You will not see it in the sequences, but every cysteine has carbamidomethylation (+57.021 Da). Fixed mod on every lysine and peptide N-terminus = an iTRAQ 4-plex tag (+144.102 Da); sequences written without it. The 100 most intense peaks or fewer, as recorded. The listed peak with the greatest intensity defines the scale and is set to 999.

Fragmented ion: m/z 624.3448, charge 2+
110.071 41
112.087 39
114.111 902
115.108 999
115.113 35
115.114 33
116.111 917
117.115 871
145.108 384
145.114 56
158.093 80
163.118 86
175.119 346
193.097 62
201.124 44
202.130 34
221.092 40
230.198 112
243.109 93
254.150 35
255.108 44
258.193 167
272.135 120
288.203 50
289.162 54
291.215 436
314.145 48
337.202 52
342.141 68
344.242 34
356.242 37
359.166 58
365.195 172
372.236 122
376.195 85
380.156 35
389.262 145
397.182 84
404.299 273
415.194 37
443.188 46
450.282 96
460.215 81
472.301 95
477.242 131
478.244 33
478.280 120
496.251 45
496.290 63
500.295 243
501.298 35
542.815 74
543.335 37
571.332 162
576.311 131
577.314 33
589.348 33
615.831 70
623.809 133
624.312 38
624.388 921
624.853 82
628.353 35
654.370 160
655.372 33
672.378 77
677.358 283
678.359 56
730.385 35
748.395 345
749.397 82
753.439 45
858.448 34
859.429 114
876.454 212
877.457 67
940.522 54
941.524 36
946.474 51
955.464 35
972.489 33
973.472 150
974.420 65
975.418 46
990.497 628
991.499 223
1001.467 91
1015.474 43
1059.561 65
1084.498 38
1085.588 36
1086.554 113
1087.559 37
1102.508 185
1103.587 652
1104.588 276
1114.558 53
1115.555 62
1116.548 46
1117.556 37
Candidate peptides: {"LNQATVTSNR": 0.99}
Mods: only the fixed ones
Monoisotopic mass: 1246.6751 Da
Error: -0.1 ppm
Backbone bonds with an ion: 9 of 9
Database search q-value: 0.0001
Neutral mass: 1246.675 Da
Labelled peaks: imm R-NH3 = 112.087 | reporter = 114.111 | reporter = 115.108 | reporter = 115.113 | reporter = 115.114 | reporter = 116.111 | reporter = 117.115 | cleaved tag = 145.108 | y1-NH3 = 158.093 | y1 = 175.119 | internal TV = 201.124 | a1 = 230.198 | internal NQ = 243.109 | b1 = 258.193 | y2-NH3 = 272.135 | y2 = 289.162 | internal NQA = 314.145 | a2 = 344.242 | y3-NH3 = 359.166 | b2 = 372.236 | y3 = 376.195 | internal NQAT = 415.194 | y4-NH3 = 460.215 | a3 = 472.301 | y4 = 477.242 | y4 13C = 478.244 | b3 = 500.295 | b3 13C = 501.298 | a4 = 543.335 | b4 = 571.332 | y5 = 576.311 | y5 13C = 577.314 | prec-NH3²⁺ = 615.831 | b5-H2O = 654.370 | b5-H2O 13C = 655.372 | b5 = 672.378 | y6 = 677.358 | y6 13C = 678.359 | y7-H2O = 730.385 | y7 = 748.395 | y7 13C = 749.397 | b6-H2O = 753.439 | y8-H2O = 858.448 | y8-NH3 = 859.429 | y8 = 876.454 | y8 13C = 877.457 | y9-H2O = 972.489 | y9-NH3 = 973.472 | y9 = 990.497 | y9 13C = 991.499

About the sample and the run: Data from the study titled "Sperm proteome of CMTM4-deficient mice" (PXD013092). Sampled organism(s): Mus musculus. The proteins had been digested by trypsin. Mass spectrometer used: Q Exactive.